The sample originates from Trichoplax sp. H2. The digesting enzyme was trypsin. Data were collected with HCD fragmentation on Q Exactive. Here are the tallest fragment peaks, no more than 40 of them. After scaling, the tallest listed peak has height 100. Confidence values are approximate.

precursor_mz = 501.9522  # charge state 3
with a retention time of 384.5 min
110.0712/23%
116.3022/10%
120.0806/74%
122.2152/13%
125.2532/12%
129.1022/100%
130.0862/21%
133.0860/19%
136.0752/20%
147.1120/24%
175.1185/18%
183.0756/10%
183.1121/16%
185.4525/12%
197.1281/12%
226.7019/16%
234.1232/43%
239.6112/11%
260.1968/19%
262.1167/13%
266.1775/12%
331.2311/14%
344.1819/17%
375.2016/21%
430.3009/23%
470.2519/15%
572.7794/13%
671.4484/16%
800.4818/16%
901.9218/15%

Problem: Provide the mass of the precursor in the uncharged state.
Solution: 1502.835 Da, found by subtracting 1.00728 from the m/z and multiplying the difference by 3.

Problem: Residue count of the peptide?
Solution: The peptide has 13 residues.

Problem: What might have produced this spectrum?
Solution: NFLETVELQVALK (near certain)

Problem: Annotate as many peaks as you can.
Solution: 129.1022 is y1-H2O+, 120.0806 is immonium F, 234.1232 is a2+, 147.1120 is y1+, 430.3009 is y4+, 375.2016 is b3+, 130.0862 is y1-NH3+, 260.1968 is y2+, 344.1819 is internal LET, 671.4484 is y6+, 800.4818 is y7+, 331.2311 is y3+, 262.1167 is b2+

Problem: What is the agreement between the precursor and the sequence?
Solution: The deviation from the calculated m/z of 501.9521 is +0.2 ppm.

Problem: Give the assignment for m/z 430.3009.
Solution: Assignment for m/z 430.3009: y4+, i.e. the last 4 residues (VALK), charge 1+.

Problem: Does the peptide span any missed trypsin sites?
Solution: No.